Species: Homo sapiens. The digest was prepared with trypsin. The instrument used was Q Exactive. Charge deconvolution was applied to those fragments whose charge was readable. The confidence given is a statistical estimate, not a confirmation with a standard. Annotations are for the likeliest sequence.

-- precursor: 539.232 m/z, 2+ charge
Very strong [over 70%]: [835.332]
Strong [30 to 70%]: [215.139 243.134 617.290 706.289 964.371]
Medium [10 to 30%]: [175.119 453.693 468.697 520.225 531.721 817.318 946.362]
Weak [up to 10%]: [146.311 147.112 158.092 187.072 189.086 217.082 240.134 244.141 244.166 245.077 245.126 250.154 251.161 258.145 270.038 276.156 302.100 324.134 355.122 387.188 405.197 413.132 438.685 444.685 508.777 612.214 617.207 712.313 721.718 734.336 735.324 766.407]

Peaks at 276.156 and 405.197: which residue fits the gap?
The residue matching the gap of 129.041 is glutamate (E), residue mass 129.043.

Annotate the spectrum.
{"147.112": "y1", "187.072": "EG internal", "215.139": "a2", "217.082": "ED-CO internal", "243.134": "b2", "245.077": "ED internal", "258.145": "y2-H2O", "276.156": "y2", "302.100": "GED internal", "387.188": "y3-H2O", "405.197": "y3", "520.225": "y4", "706.289": "y6", "817.318": "y7-H2O", "835.332": "y7", "946.362": "y8-H2O", "964.371": "y8"}

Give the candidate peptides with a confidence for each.
LEEGEDEEK [0.99]

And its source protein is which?
Major vault protein (MVP, Q14764), residues 340 to 348.

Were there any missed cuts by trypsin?
None were missed.

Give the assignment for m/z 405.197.
It is y3 at m/z 405.197: the last 3 residues (EEK), charge 1+.